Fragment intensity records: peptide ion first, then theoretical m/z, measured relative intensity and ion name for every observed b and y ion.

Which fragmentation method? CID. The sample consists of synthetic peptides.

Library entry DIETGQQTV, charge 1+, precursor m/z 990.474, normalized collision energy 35
1. 347.193, 29 = y3
2. 358.161, 31 = b3
3. 459.209, 72 = b4
4. 475.251, 32 = y4
5. 516.230, 125 = b5
6. 532.273, 49 = y5
7. 633.320, 464 = y6
8. 644.289, 327 = b6
9. 762.363, 374 = y7
10. 772.347, 687 = b7
11. 873.395, 999 = b8
12. 875.447, 16 = y8

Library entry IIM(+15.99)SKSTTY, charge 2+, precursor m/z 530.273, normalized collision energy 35
1. 182.081, 111 = y1
2. 227.175, 246 = b2
3. 283.129, 65 = y2
4. 295.173, 1 = b5(2+)
5. 300.155, 1 = y5(2+)
6. 374.211, 180 = b3
7. 384.177, 9 = y3
8. 389.212, 1 = b7(2+)
9. 417.189, 249 = y7(2+)
10. 439.736, 113 = b8(2+)
11. 461.243, 31 = b4
12. 471.209, 31 = y4
13. 473.731, 269 = y8(2+)
14. 589.338, 50 = b5
15. 599.304, 66 = y5
16. 676.370, 19 = b6
17. 686.336, 347 = y6
18. 777.417, 53 = b7
19. 833.371, 999 = y7
20. 878.465, 199 = b8
21. 946.455, 28 = y8

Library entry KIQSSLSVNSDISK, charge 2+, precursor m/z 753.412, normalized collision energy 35
1. 234.145, 116 = y2
2. 242.186, 75 = b2
3. 347.229, 244 = y3
4. 370.245, 77 = b3
5. 422.250, 28 = b8(2+)
6. 457.277, 57 = b4
7. 462.256, 72 = y4
8. 479.272, 9 = b9(2+)
9. 522.788, 25 = b10(2+)
10. 525.277, 12 = y10(2+)
11. 544.309, 102 = b5
12. 549.288, 169 = y5
13. 568.793, 10 = y11(2+)
14. 580.301, 34 = b11(2+)
15. 632.823, 36 = y12(2+)
16. 636.843, 3 = b12(2+)
17. 657.393, 306 = b6
18. 663.331, 535 = y6
19. 680.359, 112 = b13(2+)
20. 689.365, 90 = y13(2+)
21. 744.425, 999 = b7
22. 762.399, 219 = y7
23. 843.493, 266 = b8
24. 849.431, 899 = y8
25. 957.536, 77 = b9
26. 962.515, 471 = y9
27. 1044.568, 56 = b10
28. 1049.547, 420 = y10
29. 1136.579, 926 = y11
30. 1159.595, 591 = b11
31. 1264.638, 538 = y12
32. 1272.679, 460 = b12
33. 1359.711, 157 = b13
34. 1377.722, 405 = y13

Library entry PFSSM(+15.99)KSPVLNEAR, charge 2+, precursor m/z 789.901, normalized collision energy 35
1. 245.128, 21 = b2
2. 246.156, 71 = y2
3. 332.160, 37 = b3
4. 375.199, 14 = y3
5. 391.181, 30 = b7(2+)
6. 399.727, 7 = y7(2+)
7. 419.193, 17 = b4
8. 443.243, 12 = y8(2+)
9. 489.242, 48 = y4
10. 489.242, 48 = b9(2+)
11. 507.291, 17 = y9(2+)
12. 566.228, 40 = b5
13. 580.808, 17 = y10(2+)
14. 602.326, 112 = y5
15. 624.324, 39 = y11(2+)
16. 667.840, 168 = y12(2+)
17. 694.323, 168 = b6
18. 701.394, 16 = y6
19. 702.845, 18 = b13(2+)
20. 741.375, 85 = y13(2+)
21. 781.355, 341 = b7
22. 798.447, 349 = y7
23. 878.408, 1 = b8
24. 885.479, 458 = y8
25. 977.476, 999 = b9
26. 1013.574, 160 = y9
27. 1090.560, 31 = b10
28. 1160.609, 35 = y10
29. 1204.603, 9 = b11
30. 1247.641, 29 = y11
31. 1333.646, 47 = b12
32. 1334.673, 56 = y12
33. 1404.683, 20 = b13
34. 1481.742, 1 = y13

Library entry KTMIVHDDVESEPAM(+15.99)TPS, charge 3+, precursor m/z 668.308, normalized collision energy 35
1. 203.103, 55 = y2
2. 230.150, 3 = b2
3. 287.175, 3 = b5(2+)
4. 304.150, 33 = y3
5. 361.190, 4 = b3
6. 413.218, 13 = b7(2+)
7. 451.186, 10 = y4
8. 470.731, 50 = b8(2+)
9. 474.274, 14 = b4
10. 520.266, 41 = b9(2+)
11. 522.223, 10 = y5
12. 573.343, 20 = b5
13. 584.787, 87 = b10(2+)
14. 619.276, 111 = y6
15. 628.303, 98 = b11(2+)
16. 692.824, 304 = b12(2+)
17. 710.402, 11 = b6
18. 715.791, 10 = y13(2+)
19. 741.351, 16 = b13(2+)
20. 748.318, 12 = y7
21. 765.325, 16 = y14(2+)
22. 776.869, 100 = b14(2+)
23. 825.429, 18 = b7
24. 835.350, 13 = y8
25. 850.387, 265 = b15(2+)
26. 887.387, 13 = y16(2+)
27. 900.911, 999 = b16(2+)
28. 937.911, 49 = y17(2+)
29. 940.456, 12 = b8
30. 949.437, 34 = b17(2+)
31. 964.393, 6 = y9
32. 1039.524, 9 = b9
33. 1063.461, 3 = y10
34. 1168.567, 6 = b10
35. 1178.488, 3 = y11
36. 1255.599, 1 = b11
37. 1293.515, 1 = y12
38. 1384.641, 4 = b12

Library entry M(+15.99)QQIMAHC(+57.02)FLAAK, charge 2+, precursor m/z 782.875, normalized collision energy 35
1. 276.101, 145 = b2
2. 289.187, 106 = y3
3. 355.189, 52 = y6(2+)
4. 402.271, 156 = y4
5. 404.160, 420 = b3
6. 459.237, 224 = y8(2+)
7. 517.244, 442 = b4
8. 524.757, 188 = y9(2+)
9. 549.340, 317 = y5
10. 581.299, 233 = y10(2+)
11. 582.243, 166 = b9(2+)
12. 638.785, 219 = b10(2+)
13. 645.328, 260 = y11(2+)
14. 648.284, 621 = b5
15. 674.304, 719 = b11(2+)
16. 709.358, 492 = y12(2+)
17. 709.370, 492 = y6
18. 709.823, 768 = b12(2+)
19. 719.321, 908 = b6
20. 846.429, 718 = y7
21. 856.380, 178 = b7
22. 917.466, 681 = y8
23. 1016.411, 102 = b8
24. 1048.507, 999 = y9
25. 1161.591, 641 = y10
26. 1163.479, 130 = b9
27. 1276.563, 315 = b10
28. 1289.649, 446 = y11
29. 1347.601, 336 = b11
30. 1417.708, 132 = y12
31. 1418.638, 446 = b12

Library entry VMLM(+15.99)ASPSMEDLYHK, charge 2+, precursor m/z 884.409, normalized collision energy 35
1. 284.172, 60 = y2
2. 344.200, 41 = b3
3. 447.235, 74 = y3
4. 468.218, 64 = y7(2+)
5. 491.236, 94 = b4
6. 560.261, 173 = y9(2+)
7. 560.319, 173 = y4
8. 562.273, 60 = b5
9. 639.295, 534 = y11(2+)
10. 649.305, 101 = b6
11. 675.346, 153 = y5
12. 712.813, 386 = y12(2+)
13. 746.358, 189 = b7
14. 769.355, 594 = y13(2+)
15. 804.389, 120 = y6
16. 811.357, 197 = b14(2+)
17. 833.390, 74 = b8
18. 834.875, 89 = y14(2+)
19. 935.429, 92 = y7
20. 964.430, 44 = b9
21. 1022.461, 129 = y8
22. 1093.473, 48 = b10
23. 1119.514, 999 = y9
24. 1206.546, 493 = y10
25. 1208.500, 106 = b11
26. 1277.583, 257 = y11
27. 1321.584, 33 = b12
28. 1424.618, 41 = y12
29. 1484.647, 44 = b13
30. 1537.703, 11 = y13
31. 1621.706, 92 = b14

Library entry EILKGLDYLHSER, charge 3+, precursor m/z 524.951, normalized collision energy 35
1. 175.119, 134 = y1
2. 196.100, 1 = y3(2+)
3. 243.134, 69 = b2
4. 264.630, 374 = y4(2+)
5. 271.171, 5 = b5(2+)
6. 304.162, 32 = y2
7. 321.172, 59 = y5(2+)
8. 356.218, 17 = b3
9. 385.226, 27 = b7(2+)
10. 391.194, 361 = y3
11. 402.704, 999 = y6(2+)
12. 460.217, 76 = y7(2+)
13. 466.758, 31 = b8(2+)
14. 484.313, 20 = b4
15. 516.759, 98 = y8(2+)
16. 523.300, 1 = b9(2+)
17. 528.253, 165 = y4
18. 541.334, 3 = b5
19. 545.270, 355 = y9(2+)
20. 591.830, 99 = b10(2+)
21. 609.317, 206 = y10(2+)
22. 635.346, 23 = b11(2+)
23. 641.337, 78 = y5
24. 654.419, 10 = b6
25. 665.859, 465 = y11(2+)
26. 699.867, 101 = b12(2+)
27. 722.401, 17 = y12(2+)
28. 769.445, 199 = b7
29. 804.400, 50 = y6
30. 919.427, 23 = y7
31. 932.509, 70 = b8
32. 1032.511, 3 = y8
33. 1045.593, 50 = b9
34. 1089.532, 20 = y9
35. 1182.652, 1 = b10
36. 1217.627, 1 = y10

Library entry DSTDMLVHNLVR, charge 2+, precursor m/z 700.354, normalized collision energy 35
1. 203.066, 7 = b2
2. 274.187, 35 = y2
3. 304.114, 18 = b3
4. 369.224, 24 = y6(2+)
5. 387.271, 55 = y3
6. 419.141, 69 = b4
7. 425.767, 22 = y7(2+)
8. 450.200, 3 = b8(2+)
9. 491.287, 193 = y8(2+)
10. 501.314, 348 = y4
11. 507.221, 4 = b9(2+)
12. 548.800, 98 = y9(2+)
13. 550.181, 103 = b5
14. 563.763, 10 = b10(2+)
15. 599.324, 176 = y10(2+)
16. 613.298, 9 = b11(2+)
17. 638.373, 999 = y5
18. 642.840, 418 = y11(2+)
19. 663.265, 168 = b6
20. 737.442, 708 = y6
21. 762.334, 99 = b7
22. 850.526, 405 = y7
23. 899.393, 152 = b8
24. 981.566, 146 = y8
25. 1013.436, 53 = b9
26. 1096.593, 85 = y9
27. 1126.520, 71 = b10
28. 1197.641, 21 = y10
29. 1225.588, 128 = b11

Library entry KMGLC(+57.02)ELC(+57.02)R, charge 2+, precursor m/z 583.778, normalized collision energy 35
1. 175.119, 32 = y1
2. 260.143, 66 = b2
3. 289.142, 10 = y4(2+)
4. 295.643, 8 = b5(2+)
5. 317.164, 23 = b3
6. 335.150, 60 = y2
7. 360.164, 3 = b6(2+)
8. 369.157, 12 = y5(2+)
9. 416.706, 2 = b7(2+)
10. 425.699, 20 = y6(2+)
11. 430.248, 83 = b4
12. 448.234, 169 = y3
13. 454.210, 15 = y7(2+)
14. 519.730, 221 = y8(2+)
15. 577.276, 166 = y4
16. 590.279, 7 = b5
17. 719.321, 108 = b6
18. 737.307, 487 = y5
19. 832.406, 62 = b7
20. 850.391, 102 = y6
21. 907.412, 999 = y7
22. 992.436, 74 = b8
23. 1038.453, 914 = y8

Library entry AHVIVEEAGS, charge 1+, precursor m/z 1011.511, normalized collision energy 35
1. 308.172, 40 = b3
2. 363.151, 1 = y4
3. 421.256, 63 = b4
4. 492.194, 23 = y5
5. 520.324, 131 = b5
6. 591.262, 12 = y6
7. 649.367, 152 = b6
8. 704.346, 19 = y7
9. 778.409, 349 = b7
10. 803.415, 17 = y8
11. 849.446, 999 = b8
12. 906.468, 511 = b9
13. 940.473, 4 = y9

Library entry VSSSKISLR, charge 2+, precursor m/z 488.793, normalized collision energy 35
1. 175.119, 154 = y1
2. 187.108, 98 = b2
3. 245.137, 57 = b5(2+)
4. 274.140, 13 = b3
5. 288.203, 59 = y2
6. 308.711, 59 = y5(2+)
7. 345.195, 21 = b7(2+)
8. 352.227, 65 = y6(2+)
9. 361.172, 41 = b4
10. 375.235, 403 = y3
11. 395.743, 725 = y7(2+)
12. 401.737, 48 = b8(2+)
13. 439.259, 999 = y8(2+)
14. 602.351, 110 = b6
15. 616.414, 183 = y5
16. 689.383, 28 = b7
17. 703.446, 185 = y6
18. 790.478, 292 = y7
19. 802.467, 74 = b8
20. 877.510, 50 = y8

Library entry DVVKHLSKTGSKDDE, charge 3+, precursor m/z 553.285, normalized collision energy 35
1. 215.103, 98 = b2
2. 263.087, 23 = y2
3. 290.166, 5 = b5(2+)
4. 297.124, 4 = y5(2+)
5. 314.171, 35 = b3
6. 346.708, 7 = b6(2+)
7. 376.159, 22 = y7(2+)
8. 378.114, 4 = y3
9. 390.224, 18 = b7(2+)
10. 440.206, 63 = y8(2+)
11. 442.266, 19 = b4
12. 454.272, 444 = b8(2+)
13. 483.722, 65 = y9(2+)
14. 504.795, 494 = b9(2+)
15. 506.209, 77 = y4
16. 533.306, 67 = b10(2+)
17. 540.264, 61 = y10(2+)
18. 576.822, 19 = b11(2+)
19. 579.325, 21 = b5
20. 593.241, 44 = y5
21. 608.794, 391 = y11(2+)
22. 640.870, 75 = b12(2+)
23. 650.263, 253 = y6
24. 672.841, 265 = y12(2+)
25. 692.409, 182 = b6
26. 698.383, 102 = b13(2+)
27. 722.376, 347 = y13(2+)
28. 751.310, 364 = y7
29. 755.897, 999 = b14(2+)
30. 779.441, 119 = b7
31. 879.405, 32 = y8
32. 907.536, 37 = b8
33. 966.437, 35 = y9
34. 1008.584, 2 = b9
35. 1079.521, 16 = y10
36. 1152.637, 2 = b11
37. 1216.580, 9 = y11

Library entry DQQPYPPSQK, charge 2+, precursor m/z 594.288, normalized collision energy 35
1. 244.093, 173 = b2
2. 275.171, 7 = y2
3. 278.658, 2 = y5(2+)
4. 360.190, 8 = y6(2+)
5. 362.203, 11 = y3
6. 372.151, 291 = b3
7. 408.716, 6 = y7(2+)
8. 459.256, 35 = y4
9. 469.204, 13 = b4
10. 472.745, 144 = y8(2+)
11. 536.775, 21 = y9(2+)
12. 556.309, 524 = y5
13. 632.267, 258 = b5
14. 719.372, 25 = y6
15. 729.320, 22 = b6
16. 816.425, 999 = y7
17. 826.373, 7 = b7
18. 913.405, 13 = b8
19. 944.484, 119 = y8
20. 1041.464, 26 = b9